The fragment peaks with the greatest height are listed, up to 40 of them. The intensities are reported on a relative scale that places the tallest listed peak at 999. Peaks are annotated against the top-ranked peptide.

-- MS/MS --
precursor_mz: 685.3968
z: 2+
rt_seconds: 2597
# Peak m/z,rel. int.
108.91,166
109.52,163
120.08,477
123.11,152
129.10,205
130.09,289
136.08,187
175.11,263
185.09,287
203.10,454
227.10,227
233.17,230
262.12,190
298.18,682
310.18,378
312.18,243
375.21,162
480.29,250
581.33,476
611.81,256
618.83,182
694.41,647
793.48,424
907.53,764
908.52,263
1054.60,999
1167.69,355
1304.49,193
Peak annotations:
- imm F, 120.08
- y1-18, 129.10
- y1-17, 130.09
- imm Y, 136.08
- a2, 175.11
- b2-18, 185.09
- b2, 203.10
- int(FN), 262.12
- b3-18, 298.18
- y2, 310.18
- y4, 480.29
- y5, 581.33
- y6, 694.41
- y7, 793.48
- y8, 907.53
- y9, 1054.60
- y10, 1167.69
Candidate: TTIFNVITGIYK, 99%
PTMs: none | Error: +10.0 ppm | Intensity explained: 77% | Backbone bonds with an ion: 8 of 11 | Order not shown by the fragments: G9-I10, Y11-K12

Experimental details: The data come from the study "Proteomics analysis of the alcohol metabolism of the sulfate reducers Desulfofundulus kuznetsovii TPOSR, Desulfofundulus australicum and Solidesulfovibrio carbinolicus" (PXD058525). Experimental condition: material: cells; genotype: wild type; treatment: electron donor: ethanol; dose: 20 mM; medium: sulfate basal medium with cobalt and vitamin B12; time: mid-exponential phase. Proteins were subjected to digestion with trypsin. MS instrument: Orbitrap Exploris 480 | fragmentation: HCD.